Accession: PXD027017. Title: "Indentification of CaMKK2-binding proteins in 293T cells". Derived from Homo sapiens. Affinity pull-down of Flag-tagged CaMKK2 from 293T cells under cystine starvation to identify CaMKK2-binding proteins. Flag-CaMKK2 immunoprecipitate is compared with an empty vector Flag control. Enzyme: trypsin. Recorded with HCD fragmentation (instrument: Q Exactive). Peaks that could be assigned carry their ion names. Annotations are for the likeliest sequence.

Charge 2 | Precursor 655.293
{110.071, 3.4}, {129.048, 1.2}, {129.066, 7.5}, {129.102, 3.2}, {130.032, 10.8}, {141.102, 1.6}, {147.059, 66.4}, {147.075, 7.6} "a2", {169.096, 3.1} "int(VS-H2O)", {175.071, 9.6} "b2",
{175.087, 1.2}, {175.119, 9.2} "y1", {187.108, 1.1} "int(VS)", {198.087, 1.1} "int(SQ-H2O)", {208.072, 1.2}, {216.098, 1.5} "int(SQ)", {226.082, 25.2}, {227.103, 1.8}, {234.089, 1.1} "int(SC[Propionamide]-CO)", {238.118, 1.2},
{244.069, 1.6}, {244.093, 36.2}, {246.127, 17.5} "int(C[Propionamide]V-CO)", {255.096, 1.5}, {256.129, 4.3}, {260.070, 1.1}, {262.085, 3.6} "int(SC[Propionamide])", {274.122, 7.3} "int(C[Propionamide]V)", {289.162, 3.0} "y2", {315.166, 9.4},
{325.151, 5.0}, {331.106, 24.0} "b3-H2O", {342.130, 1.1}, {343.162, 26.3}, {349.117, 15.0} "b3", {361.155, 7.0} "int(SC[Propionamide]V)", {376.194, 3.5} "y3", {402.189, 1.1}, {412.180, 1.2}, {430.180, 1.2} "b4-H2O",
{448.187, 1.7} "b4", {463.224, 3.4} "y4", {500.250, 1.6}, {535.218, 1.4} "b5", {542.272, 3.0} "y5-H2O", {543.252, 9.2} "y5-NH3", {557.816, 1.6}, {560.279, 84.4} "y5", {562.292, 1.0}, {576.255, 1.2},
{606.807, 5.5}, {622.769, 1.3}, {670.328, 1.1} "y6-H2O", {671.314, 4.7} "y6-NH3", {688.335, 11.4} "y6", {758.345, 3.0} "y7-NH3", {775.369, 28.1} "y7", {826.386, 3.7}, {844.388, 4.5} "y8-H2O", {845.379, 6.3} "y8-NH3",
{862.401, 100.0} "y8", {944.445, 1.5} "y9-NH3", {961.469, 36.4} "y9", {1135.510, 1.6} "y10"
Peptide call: SSC[Propionamide]VSSQPSSNR
Confidence in the match: strong, 90%
Modifications: propionamide on C3; Theoretical neutral mass: 1308.5728 Da; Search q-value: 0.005; Taxon: Homo sapiens; Stretches of unproven order: none